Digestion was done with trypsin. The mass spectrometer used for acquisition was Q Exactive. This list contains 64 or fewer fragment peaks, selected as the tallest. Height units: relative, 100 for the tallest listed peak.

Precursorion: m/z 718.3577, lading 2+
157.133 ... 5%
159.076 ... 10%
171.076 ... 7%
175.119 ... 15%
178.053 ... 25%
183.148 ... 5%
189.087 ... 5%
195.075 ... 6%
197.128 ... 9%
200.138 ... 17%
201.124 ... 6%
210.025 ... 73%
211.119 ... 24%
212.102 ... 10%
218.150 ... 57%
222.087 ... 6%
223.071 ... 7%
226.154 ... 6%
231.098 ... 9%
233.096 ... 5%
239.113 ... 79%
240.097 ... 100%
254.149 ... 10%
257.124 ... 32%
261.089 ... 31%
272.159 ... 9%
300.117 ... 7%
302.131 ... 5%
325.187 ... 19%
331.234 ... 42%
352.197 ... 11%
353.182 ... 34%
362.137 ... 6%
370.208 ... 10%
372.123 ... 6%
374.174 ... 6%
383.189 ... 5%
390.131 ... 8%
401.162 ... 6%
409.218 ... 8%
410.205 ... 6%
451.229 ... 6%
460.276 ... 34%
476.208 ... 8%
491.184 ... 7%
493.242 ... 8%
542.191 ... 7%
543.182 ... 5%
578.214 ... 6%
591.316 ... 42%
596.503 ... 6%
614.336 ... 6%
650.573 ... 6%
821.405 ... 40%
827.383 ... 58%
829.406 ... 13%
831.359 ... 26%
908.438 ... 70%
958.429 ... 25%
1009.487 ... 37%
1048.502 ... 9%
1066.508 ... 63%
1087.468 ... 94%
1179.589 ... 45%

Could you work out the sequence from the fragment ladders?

With a charge of 2+, the precursor at m/z 718.3577 amounts to 1434.701 Da as a neutral molecule.

Stepping through the y ions from the C-terminus, beginning from water plus a proton (19.018):
y2 218.150: +199.132 = a gap that fits A + K (order open)
y3 331.234: +113.084 = L/I
y4 460.276: +129.042 = E
y5 591.316: +131.040 = M
y7 821.405: +230.089 = a gap that fits E + T, or M + V (order open)
y8 908.438: +87.033 = S
y9 1009.487: +101.049 = T
y10 1066.508: +57.021 = G
y11 1179.589: +113.081 = L/I
Difference between MH+ and the last y ion: 256.12 = a gap consistent with Q + Q

Reading from the N-terminal end, the b series starts at a proton (1.007):
b2 257.124: +256.117 = a gap consistent with Q + Q
b3 370.208: +113.084 = L/I

Reading, N- to C-terminus: {256.117}LGTS{230.089}MEL{199.132} (unresolved stretches are given as masses). L = Leu or Ile.

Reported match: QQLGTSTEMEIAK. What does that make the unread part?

- QQ: calculated 256.117, observed 256.117
- TE: calculated 230.090, observed 230.089
- AK: calculated 199.132, observed 199.132
Its calculated mass is 1434.702 Da, and the precursor gives 1434.701.

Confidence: near certain, 99%
Ions assigned: {"218.15": "y2", "331.23": "y3", "460.28": "y4", "591.32": "y5", "821.41": "y7", "908.44": "y8", "1009.49": "y9", "1066.51": "y10", "1179.59": "y11", "257.12": "b2", "370.21": "b3", "200.14": "y2-H2O", "201.12": "y2-NH3", "1048.50": "y10-H2O", "239.11": "b2-H2O", "240.10": "b2-NH3", "352.20": "b3-H2O", "353.18": "b3-NH3", "409.22": "b4-H2O", "410.21": "b4-NH3", "827.38": "b8-H2O", "958.43": "b9-H2O", "1087.47": "b10-H2O", "159.08": "int GT", "171.08": "int TS-H2O", "189.09": "int TS", "231.10": "int TE", "233.10": "int EM-CO", "254.15": "int LGT-H2O", "261.09": "int EM", "272.16": "int LGT", "362.14": "int TEM", "372.12": "int EME-H2O", "374.17": "int MEI", "390.13": "int EME"}